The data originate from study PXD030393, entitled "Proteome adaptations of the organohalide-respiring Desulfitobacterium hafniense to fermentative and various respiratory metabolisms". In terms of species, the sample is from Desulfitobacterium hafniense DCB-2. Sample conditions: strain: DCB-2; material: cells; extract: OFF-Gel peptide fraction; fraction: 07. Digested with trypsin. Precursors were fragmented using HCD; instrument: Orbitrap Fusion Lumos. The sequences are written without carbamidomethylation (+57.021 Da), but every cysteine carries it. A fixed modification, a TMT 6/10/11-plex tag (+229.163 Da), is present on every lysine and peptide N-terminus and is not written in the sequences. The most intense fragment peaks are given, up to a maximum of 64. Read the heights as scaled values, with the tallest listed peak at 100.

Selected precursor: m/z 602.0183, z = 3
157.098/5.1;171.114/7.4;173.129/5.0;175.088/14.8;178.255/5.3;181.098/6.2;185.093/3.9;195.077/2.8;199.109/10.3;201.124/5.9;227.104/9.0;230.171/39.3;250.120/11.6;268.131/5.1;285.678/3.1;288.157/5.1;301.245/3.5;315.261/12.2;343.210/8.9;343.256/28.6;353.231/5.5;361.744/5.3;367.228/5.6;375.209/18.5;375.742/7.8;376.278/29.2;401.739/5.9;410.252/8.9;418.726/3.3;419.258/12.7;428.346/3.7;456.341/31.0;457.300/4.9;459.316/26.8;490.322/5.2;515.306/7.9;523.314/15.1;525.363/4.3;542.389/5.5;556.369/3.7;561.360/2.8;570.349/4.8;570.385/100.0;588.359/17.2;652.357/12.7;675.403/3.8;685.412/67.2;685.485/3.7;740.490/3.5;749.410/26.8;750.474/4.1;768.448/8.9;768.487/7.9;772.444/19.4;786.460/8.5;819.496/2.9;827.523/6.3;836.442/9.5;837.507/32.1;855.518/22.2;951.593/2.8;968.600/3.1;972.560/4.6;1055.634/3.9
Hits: {"IINPTSISPEM[Oxidation]K": "99%"}
Chemical formula: C74[13C]8H140N16[15N]2O24S; Precursor error: +6.3 ppm; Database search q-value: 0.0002; Species: Desulfitobacterium hafniense; Neutral mass: 1803.033 Da; Order not shown by the fragments: P4-T5
Peaks accounted for: 376.278 = y1, 523.314 = y2, 652.357 = y3, 749.410 = y4, 375.209 = y4++, 836.442 = y5, 418.726 = y5++, 343.256 = b1, 456.341 = b2, 570.385 = b3, 768.487 = b5, 855.518 = b6, 968.600 = b7, 1055.634 = b8, 459.316 = y2-CH4SO, 588.359 = y3-CH4SO, 685.412 = y4-CH4SO, 343.210 = y4-CH4SO++, 772.444 = y5-CH4SO, 972.560 = y7-CH4SO, 750.474 = b5-H2O, 837.507 = b6-H2O, 315.261 = a1, 428.346 = a2, 542.389 = a3, 740.490 = a5, 827.523 = a6, 157.098 = internal SP-CO, 171.114 = internal PT-CO, 173.129 = internal SI-CO, 181.098 = internal PT-H2O, 185.093 = internal SP, 199.109 = internal PT, 201.124 = internal SI, 227.104 = internal PE, 288.157 = internal SIS, 230.171 = whole tag